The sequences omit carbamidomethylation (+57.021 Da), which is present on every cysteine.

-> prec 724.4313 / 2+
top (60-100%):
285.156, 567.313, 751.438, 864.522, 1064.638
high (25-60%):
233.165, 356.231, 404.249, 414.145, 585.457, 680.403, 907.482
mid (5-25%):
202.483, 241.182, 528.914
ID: VANVSLLALYK(lac)GK
Confidence: 0.85
Could also be: VANVSLLALYKGK(lac), probability 0.05
Mods: lactylation on K11; Elemental formula: C67H114N16O19; Theoretical neutral mass: 1446.8446 Da; Matched intensity: 70%; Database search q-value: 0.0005; Source protein: Small ribosomal subunit protein uS12 (RPS23, P62266); Residues: 125-137; Taxon: Homo sapiens
Labelled peaks under the best match:
404.25: y3
567.31: y4
680.40: y5
751.44: y6
864.52: y7
1064.64: y9
285.16: b3

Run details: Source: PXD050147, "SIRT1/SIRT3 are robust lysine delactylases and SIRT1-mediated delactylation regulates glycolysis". Taxon: Homo sapiens. The study asks whether the sirtuins SIRT1 and SIRT3 remove lysine lactylation (Kla) and which proteins they target. Proteins from wild-type, SIRT1 knockout and SIRT3 knockout HepG2 cells were digested, and lactylated or acetylated peptides were enriched with pan-specific antibodies and quantified. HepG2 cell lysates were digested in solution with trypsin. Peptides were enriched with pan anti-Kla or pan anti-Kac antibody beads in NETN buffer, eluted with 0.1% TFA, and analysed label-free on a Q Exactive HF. Sample details: strain: HepG2; material: cells; health: hepatoblastoma; genotype: wild type; extract: lysine lactylation peptide enrichment (pan anti-Kla). Digestion protease: trypsin. The instrument was Q Exactive HF, and the fragmentation method was HCD.